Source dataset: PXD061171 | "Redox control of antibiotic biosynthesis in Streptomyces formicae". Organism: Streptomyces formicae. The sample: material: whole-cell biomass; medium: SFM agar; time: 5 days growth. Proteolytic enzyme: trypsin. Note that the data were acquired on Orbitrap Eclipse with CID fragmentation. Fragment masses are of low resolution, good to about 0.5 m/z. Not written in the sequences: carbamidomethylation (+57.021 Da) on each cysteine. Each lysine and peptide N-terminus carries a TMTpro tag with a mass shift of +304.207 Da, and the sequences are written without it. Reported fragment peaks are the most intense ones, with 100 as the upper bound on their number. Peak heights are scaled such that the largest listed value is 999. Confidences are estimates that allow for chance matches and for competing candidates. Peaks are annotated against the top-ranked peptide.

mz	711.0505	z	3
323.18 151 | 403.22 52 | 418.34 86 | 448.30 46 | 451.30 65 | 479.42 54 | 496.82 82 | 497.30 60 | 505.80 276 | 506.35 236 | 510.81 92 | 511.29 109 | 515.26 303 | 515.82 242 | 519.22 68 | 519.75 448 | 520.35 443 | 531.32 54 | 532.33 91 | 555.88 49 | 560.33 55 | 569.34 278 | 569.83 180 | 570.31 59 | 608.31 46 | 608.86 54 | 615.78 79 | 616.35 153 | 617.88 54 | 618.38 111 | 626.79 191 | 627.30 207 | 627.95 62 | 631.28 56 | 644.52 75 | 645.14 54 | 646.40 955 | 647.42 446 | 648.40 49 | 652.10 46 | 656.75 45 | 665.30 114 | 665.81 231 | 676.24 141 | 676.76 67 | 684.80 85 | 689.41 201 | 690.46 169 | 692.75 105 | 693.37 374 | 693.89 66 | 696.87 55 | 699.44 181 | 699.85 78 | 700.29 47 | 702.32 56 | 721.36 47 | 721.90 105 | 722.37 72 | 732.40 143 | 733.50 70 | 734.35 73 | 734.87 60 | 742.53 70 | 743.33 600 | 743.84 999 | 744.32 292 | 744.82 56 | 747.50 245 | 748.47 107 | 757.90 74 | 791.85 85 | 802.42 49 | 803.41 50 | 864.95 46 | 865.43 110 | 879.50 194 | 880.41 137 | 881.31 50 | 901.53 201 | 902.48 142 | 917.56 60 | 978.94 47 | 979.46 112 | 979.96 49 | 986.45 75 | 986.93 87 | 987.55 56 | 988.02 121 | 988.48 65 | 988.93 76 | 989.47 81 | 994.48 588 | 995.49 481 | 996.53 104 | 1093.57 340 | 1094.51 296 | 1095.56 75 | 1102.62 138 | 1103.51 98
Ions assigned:
y3 +VER: 403.22
y4 +E: 532.33
y5 +V: 631.28
y6 +T: 732.40
y7 +F: 879.50
y8 +D: 994.48
y9 +V: 1093.57
y10++ +H: 615.78
y11++ +G: 644.52
y12++ +P: 692.75
y13++ +T: 743.84
b1 +I: 418.34
b2 +I: 531.32
b3 +D: 646.40
b4 +T: 747.50
b6 +PG: 901.53
b7++ +H: 519.75
b8++ +V: 569.34
b9++ +D: 626.79
b13++: 865.43
y4-NH3: 515.26
a3: 618.38
b3 M+1: 647.42
y6 M+1: 733.50
b4 M+1: 748.47
y7 M+1: 880.41
b6 M+1: 902.48
y9 M+1: 1094.51
Matches:
1. IIDTPGHVDFTVEVER: firm, 99%
PTMs: only the fixed ones
Elemental formula: C89[13C]7H152N22[15N]2O30
Calculated mass: 2130.1282 Da
Intensity explained: 45%
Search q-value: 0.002
Taxon: Streptomyces formicae
Precursor neutral mass: 2130.130 Da
Termini: one end was not made by the enzyme
Order not shown by the fragments: V14-R16